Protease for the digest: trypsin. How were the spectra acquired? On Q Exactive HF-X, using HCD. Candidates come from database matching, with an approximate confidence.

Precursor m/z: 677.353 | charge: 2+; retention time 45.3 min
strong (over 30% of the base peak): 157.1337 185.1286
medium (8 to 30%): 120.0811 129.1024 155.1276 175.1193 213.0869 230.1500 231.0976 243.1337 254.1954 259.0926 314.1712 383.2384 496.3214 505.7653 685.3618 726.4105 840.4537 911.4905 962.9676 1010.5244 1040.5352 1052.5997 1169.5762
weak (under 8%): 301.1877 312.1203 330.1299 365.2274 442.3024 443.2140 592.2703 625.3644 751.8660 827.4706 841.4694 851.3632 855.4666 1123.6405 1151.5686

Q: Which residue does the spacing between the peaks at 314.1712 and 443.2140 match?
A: Observed 129.0428, residue mass 129.0426, matched to glutamate (E).

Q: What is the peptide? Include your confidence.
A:
- ALEEANTELEVK[Label:13C(6)15N(2)]: 99%

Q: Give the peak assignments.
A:
- 155.13: y1
- 157.13: a2
- 185.13: b2
- 213.09: int TE-H2O
- 231.10: int TE
- 243.13: int LE
- 254.20: y2
- 259.09: int EE
- 312.12: int EEA-H2O
- 314.17: b3
- 330.13: int EEA
- 365.23: y3-H2O
- 383.24: y3
- 443.21: b4
- 496.32: y4
- 625.36: y5
- 726.41: y6
- 840.45: y7
- 911.49: y8
- 1040.54: y9
- 1151.57: y10-H2O
- 1169.58: y10

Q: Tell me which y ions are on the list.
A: y1, y2, y3, y4, y5, y6, y7, y8, y9 and y10.

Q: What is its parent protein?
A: Keratin, type I cytoskeletal 14 (Krt14, Q61781), residues 141 to 152 (not unique: other genes encoding it, 2).

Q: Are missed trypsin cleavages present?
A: The peptide contains none.